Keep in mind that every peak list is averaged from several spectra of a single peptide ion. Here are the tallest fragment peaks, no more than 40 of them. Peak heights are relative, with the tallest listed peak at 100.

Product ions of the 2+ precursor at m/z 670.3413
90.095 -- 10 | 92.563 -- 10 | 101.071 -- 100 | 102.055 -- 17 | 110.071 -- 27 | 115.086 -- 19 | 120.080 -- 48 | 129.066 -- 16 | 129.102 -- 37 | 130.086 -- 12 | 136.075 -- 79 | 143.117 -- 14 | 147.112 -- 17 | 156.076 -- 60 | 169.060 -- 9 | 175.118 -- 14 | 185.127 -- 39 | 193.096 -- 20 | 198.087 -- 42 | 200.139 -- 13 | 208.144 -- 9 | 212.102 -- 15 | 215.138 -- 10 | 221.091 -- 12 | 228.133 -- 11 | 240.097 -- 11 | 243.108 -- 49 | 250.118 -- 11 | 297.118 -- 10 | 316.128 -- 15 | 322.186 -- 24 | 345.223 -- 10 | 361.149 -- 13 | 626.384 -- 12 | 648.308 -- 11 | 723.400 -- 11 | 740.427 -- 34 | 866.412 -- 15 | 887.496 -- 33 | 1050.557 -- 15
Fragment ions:
mz,ion
101.071,a1
120.080,Imm-F
129.066,b1
136.075,Imm-Y
243.108,b2
345.223,y2
Shortlist:
  [Carbamidomethyl]-ANYFNTLNLR[Carbamidomethyl] (prob. 0.90)
Calculated monoisotopic mass: 1338.6680 Da
Matched intensity: 32%
Backbone bonds with an ion: 3 of 9
Protein's organism: Escherichia coli

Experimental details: Derived from Escherichia coli. Fragmentation method: HCD.